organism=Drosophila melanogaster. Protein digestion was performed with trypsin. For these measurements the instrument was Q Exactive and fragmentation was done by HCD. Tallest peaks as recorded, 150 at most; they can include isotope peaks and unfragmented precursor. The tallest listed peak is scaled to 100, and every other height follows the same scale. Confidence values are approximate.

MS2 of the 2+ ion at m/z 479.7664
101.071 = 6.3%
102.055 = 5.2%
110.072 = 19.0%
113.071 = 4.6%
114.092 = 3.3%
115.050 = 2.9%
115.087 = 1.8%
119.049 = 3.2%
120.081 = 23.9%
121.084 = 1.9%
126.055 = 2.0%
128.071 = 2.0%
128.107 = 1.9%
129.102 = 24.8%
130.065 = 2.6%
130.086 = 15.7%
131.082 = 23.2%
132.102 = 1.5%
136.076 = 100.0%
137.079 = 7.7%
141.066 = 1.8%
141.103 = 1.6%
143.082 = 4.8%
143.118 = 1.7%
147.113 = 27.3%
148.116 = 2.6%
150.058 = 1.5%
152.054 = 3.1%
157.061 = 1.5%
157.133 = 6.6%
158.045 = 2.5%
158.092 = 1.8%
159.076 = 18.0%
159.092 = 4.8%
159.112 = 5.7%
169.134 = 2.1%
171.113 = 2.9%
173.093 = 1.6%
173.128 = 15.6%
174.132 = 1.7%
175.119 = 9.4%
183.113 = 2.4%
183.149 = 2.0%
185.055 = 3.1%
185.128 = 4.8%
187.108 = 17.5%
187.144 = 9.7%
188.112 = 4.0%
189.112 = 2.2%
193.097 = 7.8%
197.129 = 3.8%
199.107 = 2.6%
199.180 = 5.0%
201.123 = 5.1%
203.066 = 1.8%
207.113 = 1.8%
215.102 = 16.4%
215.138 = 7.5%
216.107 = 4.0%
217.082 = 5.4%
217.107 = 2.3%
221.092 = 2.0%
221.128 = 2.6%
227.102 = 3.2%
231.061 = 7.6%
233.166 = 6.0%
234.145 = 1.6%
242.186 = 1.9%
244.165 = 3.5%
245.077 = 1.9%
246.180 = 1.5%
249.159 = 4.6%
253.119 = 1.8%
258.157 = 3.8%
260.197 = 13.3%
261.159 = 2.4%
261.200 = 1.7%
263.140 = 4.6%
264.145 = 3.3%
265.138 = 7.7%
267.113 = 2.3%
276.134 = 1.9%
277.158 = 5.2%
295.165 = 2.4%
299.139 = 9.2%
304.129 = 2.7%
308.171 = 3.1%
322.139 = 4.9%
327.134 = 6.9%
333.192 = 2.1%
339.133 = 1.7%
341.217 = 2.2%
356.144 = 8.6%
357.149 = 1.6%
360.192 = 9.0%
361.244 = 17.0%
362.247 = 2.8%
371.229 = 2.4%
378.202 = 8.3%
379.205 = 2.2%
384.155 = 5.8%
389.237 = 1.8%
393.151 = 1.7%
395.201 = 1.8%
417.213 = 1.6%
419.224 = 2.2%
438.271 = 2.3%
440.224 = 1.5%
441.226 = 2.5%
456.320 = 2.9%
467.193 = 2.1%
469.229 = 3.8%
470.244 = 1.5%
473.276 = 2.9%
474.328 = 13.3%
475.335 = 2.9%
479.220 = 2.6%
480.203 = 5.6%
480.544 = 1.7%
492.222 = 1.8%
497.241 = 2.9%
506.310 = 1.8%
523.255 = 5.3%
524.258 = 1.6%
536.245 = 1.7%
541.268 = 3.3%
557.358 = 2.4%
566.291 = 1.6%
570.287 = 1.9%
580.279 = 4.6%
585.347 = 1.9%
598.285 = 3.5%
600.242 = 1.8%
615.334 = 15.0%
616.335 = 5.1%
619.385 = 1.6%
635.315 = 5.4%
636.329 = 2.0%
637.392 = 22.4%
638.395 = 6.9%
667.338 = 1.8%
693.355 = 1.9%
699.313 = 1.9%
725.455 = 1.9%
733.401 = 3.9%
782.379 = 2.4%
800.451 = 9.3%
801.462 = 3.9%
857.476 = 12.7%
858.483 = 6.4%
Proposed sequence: TGYYLTIK
How sure: high, 99%
Formula: C46H71N9O13
Error: +1.2 ppm
Explained intensity: 46%
Bonds covered: 7 of 7
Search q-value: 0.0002
Measured neutral mass: 957.518 Da
Residues whose order the peaks leave open: none
Fragment matches:
mz,ion
136.076,Y immonium
147.113,y1
129.102,y1-18
131.082,a2
637.392,y5
159.076,b2
361.244,y3
130.086,y1-17
260.197,y2
474.328,y4
857.476,y7
800.451,y6
360.192,internal YLT-18
378.202,internal YLT
137.079,Y immonium M+1
638.395,y5 M+1
858.483,y7 M+1
384.155,internal GYY
322.139,b3
580.279,b5-18
801.462,y6 M+1
598.285,b5
541.268,internal YYLT
497.241,internal GYYL
456.320,y4-18
475.335,y4 M+1
362.247,y3 M+1
304.129,b3-18
148.116,y1 M+1
379.205,internal YLT M+1
467.193,b4-18
242.186,y2-18
141.066,b2-18
261.200,y2 M+1
619.385,y5-18